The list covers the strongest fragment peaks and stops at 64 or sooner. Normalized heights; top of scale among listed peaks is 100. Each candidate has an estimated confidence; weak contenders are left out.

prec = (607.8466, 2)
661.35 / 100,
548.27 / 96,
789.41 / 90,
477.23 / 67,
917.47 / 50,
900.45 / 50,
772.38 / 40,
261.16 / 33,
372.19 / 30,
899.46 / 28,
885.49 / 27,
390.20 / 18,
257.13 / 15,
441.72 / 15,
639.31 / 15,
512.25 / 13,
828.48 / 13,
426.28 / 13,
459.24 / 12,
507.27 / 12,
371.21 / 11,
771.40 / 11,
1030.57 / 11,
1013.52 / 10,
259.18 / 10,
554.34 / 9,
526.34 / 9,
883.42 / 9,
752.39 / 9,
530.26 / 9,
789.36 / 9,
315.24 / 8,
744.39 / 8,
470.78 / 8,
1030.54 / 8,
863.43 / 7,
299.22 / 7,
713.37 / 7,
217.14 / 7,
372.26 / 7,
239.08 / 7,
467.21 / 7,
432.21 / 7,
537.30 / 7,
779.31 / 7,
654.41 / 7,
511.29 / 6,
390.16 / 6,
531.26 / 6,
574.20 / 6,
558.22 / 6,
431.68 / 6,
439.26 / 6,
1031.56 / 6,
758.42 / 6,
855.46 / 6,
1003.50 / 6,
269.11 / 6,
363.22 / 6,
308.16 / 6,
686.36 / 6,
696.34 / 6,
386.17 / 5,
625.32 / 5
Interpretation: ALLQQIASEGK[Carbamidomethyl] [40%]; alternatively ALLQQIASE[Carbamidomethyl]GK [30%]
Fragment matches (top candidate):
257.13 int QQ
261.16 y2
372.19 y3-H2O
390.20 y3
459.24 y8^2
477.23 y4
507.27 y9-NH3^2
526.34 a5
530.26 y5-H2O
537.30 b5-NH3
548.27 y5
554.34 b5
661.35 y6
771.40 y7-H2O
772.38 y7-NH3
789.41 y7
899.46 y8-H2O
900.45 y8-NH3
917.47 y8
1013.52 y9-NH3
1030.57 y9

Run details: Digestion was done with trypsin. The measurements were made on timsTOF Pro.